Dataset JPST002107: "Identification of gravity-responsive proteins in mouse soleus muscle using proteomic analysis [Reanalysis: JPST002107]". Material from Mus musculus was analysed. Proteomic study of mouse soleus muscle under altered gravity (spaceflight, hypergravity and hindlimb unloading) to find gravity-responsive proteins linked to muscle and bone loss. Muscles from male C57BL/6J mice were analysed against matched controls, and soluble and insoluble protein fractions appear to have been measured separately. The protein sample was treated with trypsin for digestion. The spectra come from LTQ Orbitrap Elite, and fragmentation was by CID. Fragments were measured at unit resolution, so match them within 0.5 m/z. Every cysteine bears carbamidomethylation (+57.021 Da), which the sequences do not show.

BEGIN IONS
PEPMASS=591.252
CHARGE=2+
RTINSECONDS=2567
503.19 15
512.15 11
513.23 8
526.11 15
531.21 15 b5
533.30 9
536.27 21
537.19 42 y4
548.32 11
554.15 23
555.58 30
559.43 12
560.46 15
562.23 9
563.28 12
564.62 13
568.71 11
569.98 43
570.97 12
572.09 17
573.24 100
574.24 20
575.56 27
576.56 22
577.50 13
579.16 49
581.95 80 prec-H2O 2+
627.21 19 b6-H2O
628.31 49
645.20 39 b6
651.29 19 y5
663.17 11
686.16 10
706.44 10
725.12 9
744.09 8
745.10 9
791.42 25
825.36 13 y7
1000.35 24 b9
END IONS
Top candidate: DLQSSNPEEY
Assignment confidence: 0.90
Alternatives: none
Modified residues: none
Formula: C49H72N12O22
Calculated monoisotopic mass: 1180.4884 Da
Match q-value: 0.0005
Protein match: Myosin-binding protein C, slow-type (Mybpc1, A0A571BEN1)
Location: 1130-1139
Species: Mus musculus
Stretches of unproven order: D1-Q3, P7-E9